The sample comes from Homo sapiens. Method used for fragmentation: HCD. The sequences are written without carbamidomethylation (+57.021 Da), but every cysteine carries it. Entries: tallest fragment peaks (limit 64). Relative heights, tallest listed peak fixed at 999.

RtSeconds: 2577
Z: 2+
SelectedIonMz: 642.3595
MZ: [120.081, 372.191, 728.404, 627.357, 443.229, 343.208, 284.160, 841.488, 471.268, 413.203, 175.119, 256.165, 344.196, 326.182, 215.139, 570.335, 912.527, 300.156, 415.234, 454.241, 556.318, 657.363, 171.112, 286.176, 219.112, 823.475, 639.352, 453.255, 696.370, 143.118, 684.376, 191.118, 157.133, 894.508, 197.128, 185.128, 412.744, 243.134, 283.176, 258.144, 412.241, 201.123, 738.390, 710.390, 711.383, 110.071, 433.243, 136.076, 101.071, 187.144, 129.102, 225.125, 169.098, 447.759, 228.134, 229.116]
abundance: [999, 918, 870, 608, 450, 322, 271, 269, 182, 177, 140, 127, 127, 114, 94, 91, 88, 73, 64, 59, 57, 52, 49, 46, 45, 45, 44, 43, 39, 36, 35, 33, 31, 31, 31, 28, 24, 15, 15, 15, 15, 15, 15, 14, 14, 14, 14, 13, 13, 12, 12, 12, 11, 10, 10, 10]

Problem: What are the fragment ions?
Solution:
y1: 175.119
y3: 343.208
y4: 471.268
y5: 570.335
y6: 627.357
y7: 728.404
y8: 841.488
y9: 912.527
b2: 225.125
b3: 372.191
b4: 443.229
b5: 556.318
b6: 657.363
y3-NH3: 326.182
y4-H2O: 453.255
y4-NH3: 454.241
y7-H2O: 710.390
y7-NH3: 711.383
y8-H2O: 823.475
y8-H2O++: 412.241
y9-H2O: 894.508
y9-H2O++: 447.759
b6-H2O: 639.352
b7-H2O: 696.370
a2: 197.128
a3: 344.196
a4: 415.234
internal AL-CO: 157.133
internal PA: 169.098
internal AL: 185.128
internal LT-CO: 187.144
internal FA-CO: 191.118
internal LT: 215.139
internal FA: 219.112
internal VQ: 228.134
internal TGV: 258.144
internal ALT: 286.176
internal FALT: 433.243
immonium Q: 101.071
immonium F: 120.081

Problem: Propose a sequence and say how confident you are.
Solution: (-17.03)-QLFALTGVQPAR, high, 99%

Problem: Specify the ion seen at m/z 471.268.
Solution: The identity of the m/z 471.268 peak is y4: the last 4 residues (QPAR), charge 1+.

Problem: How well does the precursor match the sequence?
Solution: The expected m/z is 642.3590, making the error +0.8 ppm.

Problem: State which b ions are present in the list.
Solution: b2, b3, b4, b5 and b6.

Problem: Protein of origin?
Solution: Ubiquitin carboxyl-terminal hydrolase 14 (USP14, P54578), residues 32 to 43.